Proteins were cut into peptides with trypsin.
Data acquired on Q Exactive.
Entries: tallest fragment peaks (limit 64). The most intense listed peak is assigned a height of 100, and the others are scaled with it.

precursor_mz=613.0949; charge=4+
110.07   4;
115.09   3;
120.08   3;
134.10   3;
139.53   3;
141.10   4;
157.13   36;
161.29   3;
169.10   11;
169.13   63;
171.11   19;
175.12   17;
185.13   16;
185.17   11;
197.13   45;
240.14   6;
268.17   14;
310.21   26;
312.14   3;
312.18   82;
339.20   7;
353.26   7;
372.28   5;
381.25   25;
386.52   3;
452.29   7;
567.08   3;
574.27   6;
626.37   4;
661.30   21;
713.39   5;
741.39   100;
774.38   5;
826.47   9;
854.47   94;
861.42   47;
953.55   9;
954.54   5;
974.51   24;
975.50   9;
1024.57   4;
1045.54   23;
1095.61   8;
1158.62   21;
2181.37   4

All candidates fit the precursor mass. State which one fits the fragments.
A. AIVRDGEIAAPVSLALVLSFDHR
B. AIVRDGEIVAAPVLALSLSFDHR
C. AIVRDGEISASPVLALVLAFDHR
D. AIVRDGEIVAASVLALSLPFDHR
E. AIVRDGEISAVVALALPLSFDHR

Option B, AIVRDGEIVAAPVLALSLSFDHR.

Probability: 0.99
Annotation: 110.07: imm. H, 120.08: imm. F, 141.10: int(AP-CO), 157.13: a2, 169.10: int(AP), 169.13: int(PV-CO), 171.11: int(VA), 175.12: y1, 185.13: b2, 197.13: int(PV), 240.14: int(AAP), 268.17: int(APV), 310.21: int(PVL), 312.18: y2, 339.20: int(VAAP), 381.25: int(APVL), 574.27: y4, 661.30: y5, 713.39: y13++, 741.39: b7, 774.38: y6, 854.47: b8, 861.42: y7, 953.55: b9, 974.51: y8, 1024.57: b10, 1045.54: y9, 1095.61: b11, 1158.62: y10